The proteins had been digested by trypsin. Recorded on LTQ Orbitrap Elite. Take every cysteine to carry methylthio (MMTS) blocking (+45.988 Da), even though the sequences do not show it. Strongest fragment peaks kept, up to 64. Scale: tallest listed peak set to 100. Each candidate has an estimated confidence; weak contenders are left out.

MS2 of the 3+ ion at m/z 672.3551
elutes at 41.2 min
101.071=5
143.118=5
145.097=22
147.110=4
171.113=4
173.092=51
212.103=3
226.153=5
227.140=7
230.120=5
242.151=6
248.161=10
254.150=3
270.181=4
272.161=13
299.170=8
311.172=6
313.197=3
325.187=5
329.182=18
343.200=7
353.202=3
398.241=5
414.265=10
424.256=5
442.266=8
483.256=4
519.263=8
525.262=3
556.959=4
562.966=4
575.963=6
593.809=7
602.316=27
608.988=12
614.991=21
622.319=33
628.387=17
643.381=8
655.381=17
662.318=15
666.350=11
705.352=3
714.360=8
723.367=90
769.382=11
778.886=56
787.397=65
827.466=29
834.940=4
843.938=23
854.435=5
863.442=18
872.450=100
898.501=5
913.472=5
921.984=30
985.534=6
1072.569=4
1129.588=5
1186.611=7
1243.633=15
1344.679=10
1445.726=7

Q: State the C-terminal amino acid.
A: K, lysine.

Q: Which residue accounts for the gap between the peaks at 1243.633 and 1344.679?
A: The peaks are 101.046 apart, matching threonine (T) with residue mass 101.048.

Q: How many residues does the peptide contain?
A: 21 amino acid residues.

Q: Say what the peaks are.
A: 101.071 = Q immonium | 143.118 = internal-AV-CO | 145.097 = a2 | 171.113 = internal-AV | 173.092 = b2 | 242.151 = internal-LQ | 248.161 = y2 | 254.150 = b3-H2O | 270.181 = internal-VGL | 272.161 = b3 | 299.170 = internal-GLQ | 311.172 = b4-H2O | 325.187 = internal-LQT-H2O | 329.182 = b4 | 343.200 = internal-LQT | 398.241 = internal-VGLQ | 424.256 = b5-H2O | 442.266 = b5 | 483.256 = internal-KPQE | 593.809 = y12++ | 602.316 = y5 | 614.991 = y19+++ | 622.319 = y13++ | 666.350 = precursor-H2O+++ | 714.360 = y15-H2O++ | 723.367 = y15++ | 778.886 = y16-NH3++ | 787.397 = y16++ | 827.466 = y7 | 834.940 = y17-H2O++ | 843.938 = y17++ | 863.442 = y18-H2O++ | 872.450 = y18++ | 898.501 = y8 | 913.472 = y19-NH3++ | 921.984 = y19++ | 985.534 = y9 | 1072.569 = y10 | 1129.588 = y11 | 1186.611 = y12 | 1243.633 = y13 | 1344.679 = y14 | 1445.726 = y15

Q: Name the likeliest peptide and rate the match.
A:
1. TAVGLQTTGGGSSAPKPQETK, probability 90%